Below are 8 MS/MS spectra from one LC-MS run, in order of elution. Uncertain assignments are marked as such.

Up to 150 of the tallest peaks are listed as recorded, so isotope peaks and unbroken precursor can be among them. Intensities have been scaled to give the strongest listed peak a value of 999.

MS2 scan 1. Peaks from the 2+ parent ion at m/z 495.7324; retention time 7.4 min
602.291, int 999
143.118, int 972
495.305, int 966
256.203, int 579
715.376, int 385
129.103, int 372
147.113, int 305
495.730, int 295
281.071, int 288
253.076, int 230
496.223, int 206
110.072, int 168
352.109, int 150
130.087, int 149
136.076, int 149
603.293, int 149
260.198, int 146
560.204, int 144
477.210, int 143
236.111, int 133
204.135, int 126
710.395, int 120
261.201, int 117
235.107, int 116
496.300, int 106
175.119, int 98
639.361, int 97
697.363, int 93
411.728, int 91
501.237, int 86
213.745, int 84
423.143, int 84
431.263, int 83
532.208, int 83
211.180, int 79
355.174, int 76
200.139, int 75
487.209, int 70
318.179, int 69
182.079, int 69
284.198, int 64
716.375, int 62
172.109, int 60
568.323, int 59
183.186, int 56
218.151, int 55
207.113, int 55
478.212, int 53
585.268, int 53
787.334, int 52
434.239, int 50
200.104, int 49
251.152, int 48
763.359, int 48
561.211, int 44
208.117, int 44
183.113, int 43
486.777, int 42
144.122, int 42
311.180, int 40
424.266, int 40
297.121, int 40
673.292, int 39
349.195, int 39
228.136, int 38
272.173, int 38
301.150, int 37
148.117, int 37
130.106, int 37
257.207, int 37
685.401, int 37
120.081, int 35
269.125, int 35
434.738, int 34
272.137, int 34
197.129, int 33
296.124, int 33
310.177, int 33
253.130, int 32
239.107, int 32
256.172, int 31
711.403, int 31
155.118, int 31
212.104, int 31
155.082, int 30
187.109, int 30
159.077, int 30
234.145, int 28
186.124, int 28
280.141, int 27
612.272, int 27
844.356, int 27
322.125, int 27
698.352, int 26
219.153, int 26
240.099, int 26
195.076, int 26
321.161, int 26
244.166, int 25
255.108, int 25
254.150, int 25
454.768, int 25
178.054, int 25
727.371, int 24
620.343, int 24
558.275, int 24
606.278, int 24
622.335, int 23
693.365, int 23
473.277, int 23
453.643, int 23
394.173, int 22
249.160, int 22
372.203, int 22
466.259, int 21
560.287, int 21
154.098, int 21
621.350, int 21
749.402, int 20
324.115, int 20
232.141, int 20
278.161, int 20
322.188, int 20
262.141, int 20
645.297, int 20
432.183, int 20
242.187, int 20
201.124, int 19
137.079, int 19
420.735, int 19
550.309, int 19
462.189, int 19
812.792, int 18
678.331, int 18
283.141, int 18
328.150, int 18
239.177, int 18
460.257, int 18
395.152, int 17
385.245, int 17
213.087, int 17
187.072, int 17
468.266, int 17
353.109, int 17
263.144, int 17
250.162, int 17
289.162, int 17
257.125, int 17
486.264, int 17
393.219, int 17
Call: C[Pyro-carbamidomethyl]HAAHLNGK 0.75 or something else 0.25
Fragment matches:
m/z 110.072: imm. H
m/z 129.103: y1-H2O
m/z 130.087: y1-NH3
m/z 130.106: y1-H2O iso1
m/z 147.113: y1
m/z 148.117: y1 iso1
m/z 186.124: y2-H2O
m/z 187.109: y2-NH3
m/z 204.135: y2
m/z 253.076: a2
m/z 280.141: int. HAA
m/z 281.071: b2
m/z 301.150: y3-NH3
m/z 318.179: y3
m/z 322.188: int. AHL
m/z 324.115: a3
m/z 352.109: b3
m/z 353.109: b3 iso1
m/z 394.173: b7²⁺
m/z 395.152: a4
m/z 423.143: b4
m/z 431.263: y4
m/z 532.208: a5
m/z 560.204: b5
m/z 561.211: b5 iso1
m/z 568.323: y5
m/z 622.335: y6-NH3
m/z 639.361: y6
m/z 645.297: a6
m/z 673.292: b6
m/z 693.365: y7-NH3
m/z 710.395: y7
m/z 711.403: y7 iso1
m/z 787.334: b7
m/z 844.356: b8

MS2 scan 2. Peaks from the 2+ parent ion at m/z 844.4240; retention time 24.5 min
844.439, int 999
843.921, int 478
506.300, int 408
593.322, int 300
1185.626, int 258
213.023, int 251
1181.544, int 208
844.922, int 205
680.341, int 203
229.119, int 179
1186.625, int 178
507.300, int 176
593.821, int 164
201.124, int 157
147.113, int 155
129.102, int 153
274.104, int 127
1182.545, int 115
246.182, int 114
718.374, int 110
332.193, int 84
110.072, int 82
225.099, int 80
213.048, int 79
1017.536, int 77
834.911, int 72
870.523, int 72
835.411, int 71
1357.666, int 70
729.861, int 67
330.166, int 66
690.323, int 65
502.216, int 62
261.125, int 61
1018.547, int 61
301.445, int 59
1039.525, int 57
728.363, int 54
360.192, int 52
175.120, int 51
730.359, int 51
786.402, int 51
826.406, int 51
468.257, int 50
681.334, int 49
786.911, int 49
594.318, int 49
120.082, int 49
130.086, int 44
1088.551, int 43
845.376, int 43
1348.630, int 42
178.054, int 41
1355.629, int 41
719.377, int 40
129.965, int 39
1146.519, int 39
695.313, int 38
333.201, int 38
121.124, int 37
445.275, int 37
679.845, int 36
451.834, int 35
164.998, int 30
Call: DLTGDPAGNKPDPYVK picked at isotope +1 0.99
Modifications: none; Bond coverage: 9 of 15; Protein: Novel protein (si:ch211-240l19.6, Q5RI59)
Fragment matches:
m/z 129.102: y1-H2O
m/z 130.086: y1-NH3
m/z 147.113: y1
m/z 201.124: a2
m/z 229.119: b2
m/z 246.182: y2
m/z 261.125: int. PY
m/z 274.104: int. TGD
m/z 330.166: b3
m/z 360.192: int. PYV
m/z 468.257: int. PAGNK
m/z 502.216: b5
m/z 506.300: y4
m/z 507.300: y4 iso1
m/z 593.322: y11²⁺
m/z 593.821: y11²⁺ iso1
m/z 594.318: y11²⁺ iso2
m/z 718.374: y6
m/z 719.377: y6 iso1
m/z 729.861: y14²⁺
m/z 730.359: y14²⁺ iso1
m/z 786.402: y15²⁺
m/z 786.911: y15²⁺ iso1
m/z 834.911: precursor-H2O²⁺
m/z 835.411: precursor-H2O²⁺ iso1
m/z 843.921: precursor²⁺
m/z 1017.536: y9
m/z 1018.547: y9 iso1
m/z 1181.544: b12
m/z 1182.545: b12 iso1
m/z 1185.626: y11
m/z 1186.625: y11 iso1
m/z 1357.666: y13

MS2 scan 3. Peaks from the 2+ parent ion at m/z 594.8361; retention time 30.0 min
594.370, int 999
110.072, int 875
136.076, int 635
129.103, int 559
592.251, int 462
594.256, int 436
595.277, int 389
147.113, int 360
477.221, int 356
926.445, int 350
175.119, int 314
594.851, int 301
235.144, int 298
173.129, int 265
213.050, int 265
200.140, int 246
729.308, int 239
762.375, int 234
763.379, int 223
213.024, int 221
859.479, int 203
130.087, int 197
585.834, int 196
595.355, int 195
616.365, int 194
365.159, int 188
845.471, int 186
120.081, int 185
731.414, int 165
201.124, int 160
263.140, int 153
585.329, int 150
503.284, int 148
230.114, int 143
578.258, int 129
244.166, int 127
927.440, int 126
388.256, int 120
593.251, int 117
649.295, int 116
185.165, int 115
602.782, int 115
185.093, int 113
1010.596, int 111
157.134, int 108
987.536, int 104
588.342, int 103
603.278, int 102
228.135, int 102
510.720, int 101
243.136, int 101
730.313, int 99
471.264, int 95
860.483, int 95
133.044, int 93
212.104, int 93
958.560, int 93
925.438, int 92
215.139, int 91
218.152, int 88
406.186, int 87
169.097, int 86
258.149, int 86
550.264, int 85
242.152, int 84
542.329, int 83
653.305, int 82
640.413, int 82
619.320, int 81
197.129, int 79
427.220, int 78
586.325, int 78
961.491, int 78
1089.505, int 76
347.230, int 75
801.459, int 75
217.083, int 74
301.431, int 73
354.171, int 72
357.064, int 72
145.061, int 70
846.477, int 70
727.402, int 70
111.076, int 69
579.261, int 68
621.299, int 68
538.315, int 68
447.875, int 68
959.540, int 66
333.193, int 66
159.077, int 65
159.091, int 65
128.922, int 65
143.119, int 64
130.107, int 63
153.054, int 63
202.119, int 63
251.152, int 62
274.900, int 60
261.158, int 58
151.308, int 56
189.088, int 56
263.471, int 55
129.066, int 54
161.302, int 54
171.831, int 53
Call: QTLTQLDGLAK picked at isotope +1 0.99
Modifications: none; Bond coverage: 7 of 10; Protein: Uncharacterized protein si:ch211-14a17.10 isoform X1 (si:ch211-14a17.10, A0AC58HQF3)
Fragment matches:
m/z 129.103: y1-H2O
m/z 130.087: y1-NH3
m/z 130.107: y1-H2O iso1
m/z 147.113: y1
m/z 200.140: y2-H2O
m/z 201.124: y2-NH3
m/z 202.119: a2
m/z 212.104: b2-H2O
m/z 218.152: y2
m/z 230.114: b2
m/z 243.136: y5-H2O²⁺
m/z 388.256: y4
m/z 427.220: b4-NH3
m/z 471.264: y9-NH3²⁺
m/z 503.284: y5
m/z 585.329: precursor-H2O²⁺
m/z 585.834: precursor-H2O²⁺ iso1
m/z 616.365: y6
m/z 727.402: y7-NH3
m/z 845.471: y8
m/z 846.477: y8 iso1
m/z 958.560: y9

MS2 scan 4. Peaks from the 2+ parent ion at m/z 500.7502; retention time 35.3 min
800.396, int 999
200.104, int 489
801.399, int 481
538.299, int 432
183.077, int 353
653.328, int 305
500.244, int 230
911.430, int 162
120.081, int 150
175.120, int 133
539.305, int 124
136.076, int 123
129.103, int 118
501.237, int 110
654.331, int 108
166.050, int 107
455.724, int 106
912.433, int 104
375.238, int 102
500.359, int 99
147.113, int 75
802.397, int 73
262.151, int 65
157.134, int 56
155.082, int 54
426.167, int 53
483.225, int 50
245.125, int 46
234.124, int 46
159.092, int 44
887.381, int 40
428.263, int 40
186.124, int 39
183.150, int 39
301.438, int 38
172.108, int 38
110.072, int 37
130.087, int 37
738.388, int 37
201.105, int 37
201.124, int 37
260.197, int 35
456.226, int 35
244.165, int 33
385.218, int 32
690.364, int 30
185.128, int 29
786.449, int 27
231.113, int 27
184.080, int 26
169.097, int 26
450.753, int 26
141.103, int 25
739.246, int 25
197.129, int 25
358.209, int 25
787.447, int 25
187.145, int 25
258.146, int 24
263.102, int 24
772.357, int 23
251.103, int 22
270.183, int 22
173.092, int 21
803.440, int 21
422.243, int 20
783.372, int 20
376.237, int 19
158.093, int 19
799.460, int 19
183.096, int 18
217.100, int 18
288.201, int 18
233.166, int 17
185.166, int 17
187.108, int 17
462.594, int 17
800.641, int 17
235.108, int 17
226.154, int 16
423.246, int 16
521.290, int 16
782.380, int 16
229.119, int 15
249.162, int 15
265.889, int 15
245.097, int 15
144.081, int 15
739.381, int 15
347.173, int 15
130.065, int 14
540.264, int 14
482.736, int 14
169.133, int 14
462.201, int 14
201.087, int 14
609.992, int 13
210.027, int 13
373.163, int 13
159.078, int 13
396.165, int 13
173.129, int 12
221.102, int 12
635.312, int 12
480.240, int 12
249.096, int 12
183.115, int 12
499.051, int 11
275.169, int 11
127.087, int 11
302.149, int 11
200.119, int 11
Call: AQFDYLSR picked at isotope +1 0.99
Modifications: none; Bond coverage: 6 of 7; Protein: Collagen alpha-6(VI) chain isoform X1 (LOC100535278, A0AC58H351)
Fragment matches:
m/z 120.081: imm. F
m/z 136.076: imm. Y
m/z 158.093: y1-NH3
m/z 172.108: a2
m/z 173.129: int. LS-CO
m/z 175.120: y1
m/z 183.077: b2-NH3
m/z 183.115: int. LS-H2O
m/z 200.104: b2
m/z 201.105: b2 iso1
m/z 201.124: int. LS
m/z 235.108: int. FD-CO
m/z 245.125: y2-NH3
m/z 262.151: y2
m/z 263.102: int. FD
m/z 347.173: b3
m/z 358.209: y3-NH3
m/z 375.238: y3
m/z 376.237: y3 iso1
m/z 426.167: int. FDY
m/z 455.724: y7-H2O²⁺
m/z 456.226: y7-H2O²⁺ iso1
m/z 462.201: b4
m/z 538.299: y4
m/z 539.305: y4 iso1
m/z 635.312: y5-H2O
m/z 653.328: y5
m/z 654.331: y5 iso1
m/z 782.380: y6-H2O
m/z 783.372: y6-NH3
m/z 800.396: y6
m/z 801.399: y6 iso1
m/z 802.397: y6 iso2
m/z 911.430: y7-NH3
m/z 912.433: y7-NH3 iso1

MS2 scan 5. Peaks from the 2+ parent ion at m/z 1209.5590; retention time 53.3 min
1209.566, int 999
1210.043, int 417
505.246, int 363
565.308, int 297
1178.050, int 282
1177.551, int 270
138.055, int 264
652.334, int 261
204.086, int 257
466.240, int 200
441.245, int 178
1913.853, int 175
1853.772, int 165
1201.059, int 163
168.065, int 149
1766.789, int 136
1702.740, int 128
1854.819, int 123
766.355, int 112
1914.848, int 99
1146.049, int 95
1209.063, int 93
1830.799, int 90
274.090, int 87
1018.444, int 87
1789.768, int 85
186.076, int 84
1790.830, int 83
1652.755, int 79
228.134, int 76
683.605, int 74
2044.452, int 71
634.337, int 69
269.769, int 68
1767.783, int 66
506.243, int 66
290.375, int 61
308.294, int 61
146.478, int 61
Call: INTHVSPVC[Carbamidomethyl]LAETN[Deamidated]DNFP[Oxidation]GGMK 0.50 or INTHVSPVC[Carbamidomethyl]LAETN[Deamidated]DNFPGGM[Oxidation]K 0.30 or something else 0.20
Fragment matches (best match):
m/z 228.134: b2
m/z 466.240: b4
m/z 505.246: y5
m/z 565.308: b5
m/z 634.337: b6-H2O
m/z 652.334: b6
m/z 766.355: y7
m/z 1201.059: precursor-NH3²⁺
m/z 1652.755: b15
m/z 1766.789: b16
m/z 1767.783: b16 iso1
m/z 1853.772: y17
m/z 1913.853: b17
m/z 1914.848: b17 iso1

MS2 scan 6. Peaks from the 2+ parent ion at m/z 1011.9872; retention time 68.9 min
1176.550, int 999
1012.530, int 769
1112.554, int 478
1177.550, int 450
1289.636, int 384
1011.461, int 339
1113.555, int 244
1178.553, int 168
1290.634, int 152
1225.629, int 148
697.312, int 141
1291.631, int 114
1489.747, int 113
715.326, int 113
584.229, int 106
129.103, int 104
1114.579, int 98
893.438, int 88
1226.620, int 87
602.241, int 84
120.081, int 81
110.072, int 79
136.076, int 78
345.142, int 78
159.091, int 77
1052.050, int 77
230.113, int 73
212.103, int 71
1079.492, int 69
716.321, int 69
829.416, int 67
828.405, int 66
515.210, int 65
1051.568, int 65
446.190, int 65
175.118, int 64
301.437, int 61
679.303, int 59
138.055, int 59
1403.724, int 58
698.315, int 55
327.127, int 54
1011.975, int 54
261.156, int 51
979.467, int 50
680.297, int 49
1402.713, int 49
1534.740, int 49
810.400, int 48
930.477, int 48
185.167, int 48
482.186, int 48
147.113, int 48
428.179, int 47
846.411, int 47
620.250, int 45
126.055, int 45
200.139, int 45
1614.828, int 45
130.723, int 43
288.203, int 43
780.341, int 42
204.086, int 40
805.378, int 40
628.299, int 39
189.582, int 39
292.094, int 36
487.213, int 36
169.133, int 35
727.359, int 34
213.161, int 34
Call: DTQTSSILPADLNAIM[Oxidation]C[Carbamidomethyl]R picked at isotope +1 0.99
Modifications: oxidation on M16 and carbamidomethylation on C17; Bond coverage: 11 of 17; Protein: Trehalase (treh, A0A8M1PUG5)
Fragment matches:
m/z 175.118: y1
m/z 212.103: int. TQ-H2O
m/z 230.113: int. TQ
m/z 327.127: b3-H2O
m/z 345.142: b3
m/z 428.179: b4-H2O
m/z 446.190: b4
m/z 482.186: y3
m/z 515.210: b5-H2O
m/z 602.241: b6-H2O
m/z 620.250: b6
m/z 715.326: b7-H2O
m/z 780.341: y6
m/z 828.405: b8-H2O
m/z 829.416: b8-H2O iso1
m/z 846.411: b8
m/z 893.438: y7
m/z 1079.492: y9
m/z 1112.554: y10-CH4SO
m/z 1113.555: y10-CH4SO iso1
m/z 1176.550: y10
m/z 1177.550: y10 iso1
m/z 1178.553: y10 iso2
m/z 1225.629: y11-CH4SO
m/z 1289.636: y11
m/z 1290.634: y11 iso1
m/z 1291.631: y11 iso2
m/z 1402.713: y12
m/z 1403.724: y12 iso1
m/z 1489.747: y13

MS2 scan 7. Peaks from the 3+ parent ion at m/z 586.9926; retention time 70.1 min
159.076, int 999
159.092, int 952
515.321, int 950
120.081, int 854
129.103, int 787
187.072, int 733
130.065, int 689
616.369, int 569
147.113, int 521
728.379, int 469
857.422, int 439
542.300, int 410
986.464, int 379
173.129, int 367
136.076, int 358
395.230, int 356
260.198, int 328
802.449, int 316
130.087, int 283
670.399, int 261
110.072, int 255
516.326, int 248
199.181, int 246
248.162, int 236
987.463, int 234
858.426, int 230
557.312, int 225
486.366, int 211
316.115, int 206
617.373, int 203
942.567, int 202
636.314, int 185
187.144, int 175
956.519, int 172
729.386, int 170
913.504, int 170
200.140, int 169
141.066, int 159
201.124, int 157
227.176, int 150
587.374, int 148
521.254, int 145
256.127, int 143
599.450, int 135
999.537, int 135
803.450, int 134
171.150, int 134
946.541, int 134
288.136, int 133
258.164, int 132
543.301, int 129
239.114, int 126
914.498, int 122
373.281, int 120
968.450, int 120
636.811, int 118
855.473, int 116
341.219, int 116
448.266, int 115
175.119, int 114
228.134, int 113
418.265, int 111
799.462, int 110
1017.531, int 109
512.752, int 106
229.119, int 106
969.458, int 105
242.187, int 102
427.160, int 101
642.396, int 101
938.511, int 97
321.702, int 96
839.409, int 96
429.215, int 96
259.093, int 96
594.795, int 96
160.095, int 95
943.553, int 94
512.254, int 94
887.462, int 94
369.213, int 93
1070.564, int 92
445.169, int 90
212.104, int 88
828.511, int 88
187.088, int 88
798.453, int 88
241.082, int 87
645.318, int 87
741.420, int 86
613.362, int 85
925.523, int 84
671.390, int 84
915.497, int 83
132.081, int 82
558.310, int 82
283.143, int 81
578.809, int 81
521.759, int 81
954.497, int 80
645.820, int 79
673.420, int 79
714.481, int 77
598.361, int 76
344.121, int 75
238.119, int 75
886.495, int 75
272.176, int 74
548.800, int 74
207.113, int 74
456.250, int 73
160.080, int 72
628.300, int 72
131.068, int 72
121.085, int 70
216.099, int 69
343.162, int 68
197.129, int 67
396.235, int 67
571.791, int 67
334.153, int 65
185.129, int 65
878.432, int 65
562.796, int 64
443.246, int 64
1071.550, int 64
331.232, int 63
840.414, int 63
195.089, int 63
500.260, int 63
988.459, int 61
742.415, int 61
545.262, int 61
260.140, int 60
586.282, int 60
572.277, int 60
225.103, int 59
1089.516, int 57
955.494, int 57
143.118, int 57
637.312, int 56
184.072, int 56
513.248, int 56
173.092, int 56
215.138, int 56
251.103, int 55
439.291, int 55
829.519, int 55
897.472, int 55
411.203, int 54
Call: KLEWIAGGTWTPSALK picked at isotope +1 0.99
Modifications: none; Bond coverage: 13 of 15; Protein: Collagen alpha-2(VI) chain (col6a2, A0A8M9PVL2)
Fragment matches:
m/z 129.103: y1-H2O
m/z 130.087: y1-NH3
m/z 147.113: y1
m/z 159.092: imm. W
m/z 160.095: imm. W iso1
m/z 201.124: y4-NH3²⁺
m/z 216.099: int. GGT
m/z 238.119: int. PSA-H2O
m/z 242.187: b2
m/z 256.127: int. PSA
m/z 258.164: y5²⁺
m/z 260.198: y2
m/z 331.232: y3
m/z 369.213: int. PSAL
m/z 411.203: int. LEW-H2O
m/z 418.265: y4
m/z 429.215: int. LEW
m/z 443.246: y8-H2O²⁺
m/z 515.321: y5
m/z 516.326: y5 iso1
m/z 542.300: int. LEWI
m/z 543.301: int. LEWI iso1
m/z 557.312: b4
m/z 562.796: b10-H2O²⁺
m/z 598.361: y6-H2O
m/z 616.369: y6
m/z 617.373: y6 iso1
m/z 642.396: a5
m/z 670.399: b5
m/z 798.453: b7
m/z 799.462: b7 iso1
m/z 802.449: y7
m/z 803.450: y7 iso1
m/z 855.473: b8
m/z 938.511: b9-H2O
m/z 956.519: b9
m/z 999.537: y10-H2O
m/z 1017.531: y10
m/z 1070.564: y11-H2O
m/z 1071.550: y11-NH3

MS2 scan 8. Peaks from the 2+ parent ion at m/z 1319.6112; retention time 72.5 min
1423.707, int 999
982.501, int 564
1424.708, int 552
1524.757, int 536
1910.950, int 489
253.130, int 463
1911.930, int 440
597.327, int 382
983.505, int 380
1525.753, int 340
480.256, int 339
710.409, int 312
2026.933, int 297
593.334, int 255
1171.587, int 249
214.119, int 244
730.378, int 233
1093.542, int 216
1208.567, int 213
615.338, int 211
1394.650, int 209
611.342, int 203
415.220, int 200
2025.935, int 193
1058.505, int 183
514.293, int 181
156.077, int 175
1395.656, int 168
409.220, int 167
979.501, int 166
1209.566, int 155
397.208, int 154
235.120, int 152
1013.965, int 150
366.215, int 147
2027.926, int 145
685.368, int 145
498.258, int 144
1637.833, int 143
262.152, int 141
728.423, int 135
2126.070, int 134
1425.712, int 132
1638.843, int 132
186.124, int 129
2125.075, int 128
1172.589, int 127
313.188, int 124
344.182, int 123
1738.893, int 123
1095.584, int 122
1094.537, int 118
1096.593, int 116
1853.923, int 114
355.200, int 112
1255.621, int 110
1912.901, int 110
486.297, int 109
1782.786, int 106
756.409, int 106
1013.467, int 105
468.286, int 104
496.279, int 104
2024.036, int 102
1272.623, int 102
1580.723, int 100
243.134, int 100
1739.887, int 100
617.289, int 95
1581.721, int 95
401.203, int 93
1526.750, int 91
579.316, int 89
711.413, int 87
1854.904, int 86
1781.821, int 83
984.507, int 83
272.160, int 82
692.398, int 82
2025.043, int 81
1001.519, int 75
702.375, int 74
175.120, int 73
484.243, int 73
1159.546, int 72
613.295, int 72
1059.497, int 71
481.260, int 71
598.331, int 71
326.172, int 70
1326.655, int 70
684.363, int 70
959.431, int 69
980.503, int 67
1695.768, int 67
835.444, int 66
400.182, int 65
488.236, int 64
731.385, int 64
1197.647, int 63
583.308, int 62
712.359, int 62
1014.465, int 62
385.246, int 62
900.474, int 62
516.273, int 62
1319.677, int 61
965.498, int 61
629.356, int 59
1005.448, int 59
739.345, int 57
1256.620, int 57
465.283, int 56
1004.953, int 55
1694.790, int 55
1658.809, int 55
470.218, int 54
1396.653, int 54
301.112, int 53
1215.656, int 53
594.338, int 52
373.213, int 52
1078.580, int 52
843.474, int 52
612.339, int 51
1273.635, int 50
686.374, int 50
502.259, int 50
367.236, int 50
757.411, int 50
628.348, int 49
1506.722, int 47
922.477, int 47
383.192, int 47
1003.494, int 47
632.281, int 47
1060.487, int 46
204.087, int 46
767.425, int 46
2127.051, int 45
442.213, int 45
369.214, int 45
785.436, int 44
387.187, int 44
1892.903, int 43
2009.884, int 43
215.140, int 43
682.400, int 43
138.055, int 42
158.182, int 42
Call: NVVN[Deamidated]GQPFSNWWDNGSNQIAFSR 0.85 or something else 0.15
Modifications: deamidation on N4; Bond coverage: 15 of 22; Protein: Alpha-amylase (amy2a, Q6P5J0)
Fragment matches:
m/z 175.120: y1
m/z 186.124: a2
m/z 214.119: b2
m/z 262.152: y2
m/z 301.112: int. N[Deamidated]GQ
m/z 313.188: b3
m/z 400.182: int. VN[Deamidated]GQ
m/z 409.220: y3
m/z 480.256: y4
m/z 481.260: y4 iso1
m/z 613.295: b6
m/z 632.281: int. PFSNW
m/z 835.444: y7
m/z 922.477: y8
m/z 979.501: y9
m/z 980.503: y9 iso1
m/z 1004.953: y17-NH3²⁺
m/z 1005.448: y17-NH3²⁺ iso1
m/z 1013.467: y17²⁺
m/z 1013.965: y17²⁺ iso1
m/z 1014.465: y17²⁺ iso2
m/z 1058.505: b10
m/z 1093.542: y10
m/z 1094.537: y10 iso1
m/z 1208.567: y11
m/z 1209.566: y11 iso1
m/z 1394.650: y12
m/z 1395.656: y12 iso1
m/z 1396.653: y12 iso2
m/z 1580.723: y13
m/z 1581.721: y13 iso1
m/z 1781.821: y15
m/z 2025.935: y17
m/z 2026.933: y17 iso1
m/z 2027.926: y17 iso2

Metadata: The biological source of the sample is Danio rerio. Label-free proteomics of the zebrafish gastrointestinal tract to identify proteins underlying sexual dimorphism in digestion, absorption and drug metabolism. Enzyme: trypsin. How were the spectra acquired? On Q Exactive HF, using HCD.